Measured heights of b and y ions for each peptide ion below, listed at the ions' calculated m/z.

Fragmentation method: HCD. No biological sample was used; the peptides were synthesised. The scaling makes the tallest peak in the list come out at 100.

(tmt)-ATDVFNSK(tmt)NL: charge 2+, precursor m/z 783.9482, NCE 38
301.207	34	b1
402.255	13	b2
517.282	100	b3
603.403	11	y3
616.350	27	b4
661.379	20	b8^2
690.435	16	y4
718.401	23	b9^2
763.419	16	b5
804.478	18	y5
877.462	13	b6
951.546	22	y6
964.494	7	b7
1050.615	21	y7
1165.641	9	y8
1266.689	11	y9

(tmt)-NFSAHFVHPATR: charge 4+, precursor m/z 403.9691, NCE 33
175.119	30	y1
222.632	100	y4^2
276.167	19	y2
291.161	15	y5^2
347.204	64	y3
393.708	21	b5^2
414.230	7	y7^2
444.257	88	y4
467.243	25	b6^2
482.759	6	y8^2
516.777	12	b7^2
578.314	5	b3
581.315	14	y5
649.351	5	b4
680.384	9	y6
786.410	11	b5
827.452	6	y7
933.478	9	b6
1032.546	10	b7

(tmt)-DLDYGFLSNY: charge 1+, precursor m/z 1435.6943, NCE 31
345.197	22	b1
458.281	12	b2
573.308	100	b3
736.371	30	b4
793.393	55	b5
940.461	76	b6
1053.545	37	b7
1140.578	17	b8
1254.620	13	b9

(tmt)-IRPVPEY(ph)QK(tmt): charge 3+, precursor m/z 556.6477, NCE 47
250.181	45	b2^2
298.708	26	b3^2
343.254	48	b1
348.242	27	b4^2
376.276	100	y1
461.290	47	b6^2
487.233	11	y5^2
499.355	22	b2
504.334	37	y2
596.408	14	b3
663.344	8	y8^2
695.477	20	b4
747.364	30	y3
876.407	9	y4
921.572	23	b6
973.459	35	y5

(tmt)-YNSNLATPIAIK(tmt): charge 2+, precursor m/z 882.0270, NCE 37
376.276	95	y1
393.234	34	b1
489.360	44	y2
507.276	29	b2
560.397	61	y3
594.308	18	b3
673.481	6	y4
708.351	65	b4
770.534	100	y5
821.435	54	b5
871.581	27	y6
892.473	66	b6
942.619	22	y7
993.520	63	b7
1055.703	7	y8
1090.573	2	b8
1169.745	3	y9
1203.657	12	b9
1256.778	5	y10
1274.694	12	b10
1370.820	5	y11
1387.778	6	b11